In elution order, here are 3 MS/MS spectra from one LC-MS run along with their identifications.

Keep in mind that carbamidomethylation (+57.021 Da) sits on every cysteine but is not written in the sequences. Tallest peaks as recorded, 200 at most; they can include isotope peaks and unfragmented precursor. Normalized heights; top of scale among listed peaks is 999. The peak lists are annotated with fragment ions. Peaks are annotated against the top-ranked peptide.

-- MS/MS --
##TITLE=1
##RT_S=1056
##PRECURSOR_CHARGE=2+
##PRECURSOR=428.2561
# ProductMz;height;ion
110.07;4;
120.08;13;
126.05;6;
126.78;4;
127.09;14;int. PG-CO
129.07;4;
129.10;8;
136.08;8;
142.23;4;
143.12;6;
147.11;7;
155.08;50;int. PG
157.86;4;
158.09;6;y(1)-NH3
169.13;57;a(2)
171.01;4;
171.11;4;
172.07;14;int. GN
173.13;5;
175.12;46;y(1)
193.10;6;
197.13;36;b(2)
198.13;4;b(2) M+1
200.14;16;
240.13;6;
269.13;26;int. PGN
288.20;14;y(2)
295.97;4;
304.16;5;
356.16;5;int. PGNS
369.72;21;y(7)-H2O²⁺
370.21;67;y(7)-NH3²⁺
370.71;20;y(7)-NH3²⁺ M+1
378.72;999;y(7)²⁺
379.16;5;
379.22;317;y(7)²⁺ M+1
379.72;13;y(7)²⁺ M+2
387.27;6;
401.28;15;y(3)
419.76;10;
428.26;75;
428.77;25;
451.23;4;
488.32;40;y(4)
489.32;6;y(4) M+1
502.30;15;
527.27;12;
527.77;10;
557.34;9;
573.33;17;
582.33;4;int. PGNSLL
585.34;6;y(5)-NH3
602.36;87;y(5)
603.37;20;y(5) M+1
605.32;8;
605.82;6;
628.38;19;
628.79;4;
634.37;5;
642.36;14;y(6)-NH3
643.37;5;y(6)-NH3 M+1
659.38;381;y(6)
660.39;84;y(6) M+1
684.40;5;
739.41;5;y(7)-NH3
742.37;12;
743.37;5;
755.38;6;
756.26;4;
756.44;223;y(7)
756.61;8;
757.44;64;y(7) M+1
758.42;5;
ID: VPGNSLLR
P(correct): 0.99
Not ruled out: nothing close
Measured neutral mass: 854.498 Da

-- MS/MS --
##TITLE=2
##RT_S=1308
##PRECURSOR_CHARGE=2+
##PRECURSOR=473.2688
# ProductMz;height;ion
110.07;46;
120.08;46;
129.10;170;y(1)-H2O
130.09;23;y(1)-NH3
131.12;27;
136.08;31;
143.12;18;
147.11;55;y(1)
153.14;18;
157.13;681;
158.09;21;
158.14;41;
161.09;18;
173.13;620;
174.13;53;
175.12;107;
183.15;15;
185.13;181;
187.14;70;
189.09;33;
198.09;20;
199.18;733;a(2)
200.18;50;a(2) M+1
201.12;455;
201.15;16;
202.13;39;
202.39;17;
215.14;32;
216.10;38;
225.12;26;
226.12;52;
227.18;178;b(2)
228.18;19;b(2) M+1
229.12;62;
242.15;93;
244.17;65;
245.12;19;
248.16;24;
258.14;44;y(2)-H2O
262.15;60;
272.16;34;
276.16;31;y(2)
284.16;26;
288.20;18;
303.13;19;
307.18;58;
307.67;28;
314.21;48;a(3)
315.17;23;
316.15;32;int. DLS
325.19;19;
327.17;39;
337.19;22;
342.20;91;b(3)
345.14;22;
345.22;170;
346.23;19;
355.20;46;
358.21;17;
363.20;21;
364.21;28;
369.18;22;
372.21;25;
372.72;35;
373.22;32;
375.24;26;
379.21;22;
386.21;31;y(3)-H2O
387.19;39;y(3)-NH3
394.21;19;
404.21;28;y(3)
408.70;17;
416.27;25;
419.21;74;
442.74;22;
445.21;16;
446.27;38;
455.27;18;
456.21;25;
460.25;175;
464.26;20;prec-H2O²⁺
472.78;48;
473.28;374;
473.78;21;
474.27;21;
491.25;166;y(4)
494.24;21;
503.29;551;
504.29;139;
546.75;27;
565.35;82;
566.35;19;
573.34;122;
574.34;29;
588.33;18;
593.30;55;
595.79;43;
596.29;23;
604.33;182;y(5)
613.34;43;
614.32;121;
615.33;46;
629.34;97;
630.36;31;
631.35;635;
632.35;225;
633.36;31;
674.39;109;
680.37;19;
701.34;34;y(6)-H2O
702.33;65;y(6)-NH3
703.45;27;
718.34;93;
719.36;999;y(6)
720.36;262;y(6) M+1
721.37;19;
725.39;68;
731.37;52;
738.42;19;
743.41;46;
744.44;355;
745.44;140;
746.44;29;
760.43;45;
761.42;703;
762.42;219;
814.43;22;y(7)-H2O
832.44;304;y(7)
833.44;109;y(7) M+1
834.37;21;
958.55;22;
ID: LLDLSQEK
P(correct): 0.99
Not ruled out: nothing close
Measured neutral mass: 944.523 Da

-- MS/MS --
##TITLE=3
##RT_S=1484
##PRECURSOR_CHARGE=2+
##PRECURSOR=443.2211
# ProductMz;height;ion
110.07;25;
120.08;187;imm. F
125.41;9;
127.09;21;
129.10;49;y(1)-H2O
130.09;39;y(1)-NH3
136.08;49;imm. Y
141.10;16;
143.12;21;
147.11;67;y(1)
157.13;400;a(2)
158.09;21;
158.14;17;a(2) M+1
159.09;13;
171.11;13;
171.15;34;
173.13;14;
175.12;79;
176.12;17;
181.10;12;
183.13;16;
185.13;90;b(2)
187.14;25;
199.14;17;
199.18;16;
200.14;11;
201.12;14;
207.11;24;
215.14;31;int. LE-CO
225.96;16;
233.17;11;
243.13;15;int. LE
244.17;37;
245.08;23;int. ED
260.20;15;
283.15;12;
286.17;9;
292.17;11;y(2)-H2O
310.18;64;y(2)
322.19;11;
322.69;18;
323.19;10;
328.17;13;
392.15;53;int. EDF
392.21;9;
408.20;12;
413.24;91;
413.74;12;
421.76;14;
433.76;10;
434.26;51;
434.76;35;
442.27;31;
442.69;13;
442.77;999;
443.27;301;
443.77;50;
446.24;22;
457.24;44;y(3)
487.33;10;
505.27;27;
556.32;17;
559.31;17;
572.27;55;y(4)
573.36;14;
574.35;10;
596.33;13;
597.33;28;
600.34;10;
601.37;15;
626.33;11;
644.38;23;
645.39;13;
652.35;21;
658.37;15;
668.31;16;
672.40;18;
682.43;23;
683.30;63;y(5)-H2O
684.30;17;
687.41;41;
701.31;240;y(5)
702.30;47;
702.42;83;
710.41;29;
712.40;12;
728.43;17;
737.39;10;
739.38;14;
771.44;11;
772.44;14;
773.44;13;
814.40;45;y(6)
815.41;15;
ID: ALEDFYK
P(correct): 0.98
Not ruled out: nothing close
Measured neutral mass: 884.428 Da

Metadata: The sample was prepared from Scophthalmus maximus. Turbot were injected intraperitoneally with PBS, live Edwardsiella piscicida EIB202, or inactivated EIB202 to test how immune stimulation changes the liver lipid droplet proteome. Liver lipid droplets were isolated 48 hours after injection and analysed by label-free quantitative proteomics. Conditions of this sample: material: liver lipid droplets; time: 48 hours post-injection; treatment: PBS injection (control). The digesting enzyme was trypsin. Fragmentation by HCD; spectra measured on Q Exactive HF.